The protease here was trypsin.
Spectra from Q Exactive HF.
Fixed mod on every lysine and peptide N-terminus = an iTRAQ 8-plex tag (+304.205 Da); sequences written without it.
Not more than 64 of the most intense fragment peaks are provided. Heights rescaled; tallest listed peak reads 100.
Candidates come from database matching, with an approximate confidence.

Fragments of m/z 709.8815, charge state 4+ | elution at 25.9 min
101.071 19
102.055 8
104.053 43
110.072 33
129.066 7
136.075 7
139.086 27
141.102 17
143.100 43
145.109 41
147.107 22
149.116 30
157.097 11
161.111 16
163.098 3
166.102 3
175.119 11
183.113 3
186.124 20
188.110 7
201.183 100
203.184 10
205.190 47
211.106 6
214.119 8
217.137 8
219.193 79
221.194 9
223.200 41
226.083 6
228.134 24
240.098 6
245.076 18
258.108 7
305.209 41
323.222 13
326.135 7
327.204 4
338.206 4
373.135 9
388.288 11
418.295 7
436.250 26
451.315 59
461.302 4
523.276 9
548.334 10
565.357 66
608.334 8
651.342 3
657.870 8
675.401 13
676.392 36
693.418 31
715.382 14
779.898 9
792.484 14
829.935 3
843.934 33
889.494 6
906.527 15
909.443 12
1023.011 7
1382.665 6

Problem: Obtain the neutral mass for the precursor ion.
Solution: 2835.497 Da; that is (m/z − 1.00728) times 4.

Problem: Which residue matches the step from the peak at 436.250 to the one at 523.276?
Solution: Here the gap is 87.026, a match for serine (S) with its residue mass of 87.032.

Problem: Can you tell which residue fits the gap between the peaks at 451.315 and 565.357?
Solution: With a residue mass of 114.043, asparagine (N) matches the gap of 114.042.

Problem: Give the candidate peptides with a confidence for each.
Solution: MSMKEVDEQMLNVQNK
Certainty: almost certain, 99%
Could also be: nothing close

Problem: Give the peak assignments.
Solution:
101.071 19 Q immonium
102.055 8 E immonium
104.053 43 M immonium
110.072 33 unknown
129.066 7 unknown
136.075 7 unknown
139.086 27 unknown
141.102 17 unknown
143.100 43 unknown
145.109 41 unknown
147.107 22 unknown
149.116 30 unknown
157.097 11 unknown
161.111 16 unknown
163.098 3 unknown
166.102 3 unknown
175.119 11 unknown
183.113 3 unknown
186.124 20 unknown
188.110 7 unknown
201.183 100 unknown
203.184 10 unknown
205.190 47 unknown
211.106 6 unknown
214.119 8 unknown
217.137 8 unknown
219.193 79 unknown
221.194 9 unknown
223.200 41 unknown
226.083 6 unknown
228.134 24 unknown
240.098 6 unknown
245.076 18 unknown
258.108 7 unknown
305.209 41 intact tag
323.222 13 unknown
326.135 7 unknown
327.204 4 unknown
338.206 4 unknown
373.135 9 internal DEQ
388.288 11 unknown
418.295 7 unknown
436.250 26 b1
451.315 59 y1
461.302 4 unknown
523.276 9 b2
548.334 10 y2-NH3
565.357 66 y2
608.334 8 b5 2+
651.342 3 unknown
657.870 8 b6 2+
675.401 13 y3-H2O
676.392 36 y3-NH3
693.418 31 y3
715.382 14 b7 2+
779.898 9 b8 2+
792.484 14 y4
829.935 3 unknown
843.934 33 b9 2+
889.494 6 y5-NH3
906.527 15 y5
909.443 12 b10 2+
1023.011 7 b12 2+
1382.665 6 unknown

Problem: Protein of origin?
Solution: Tubulin beta chain (A0A3Q1GG69), residues 321 to 336; it is shared, with other genes numbering 4.

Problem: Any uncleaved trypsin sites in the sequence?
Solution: Missed sites: 1, after K4.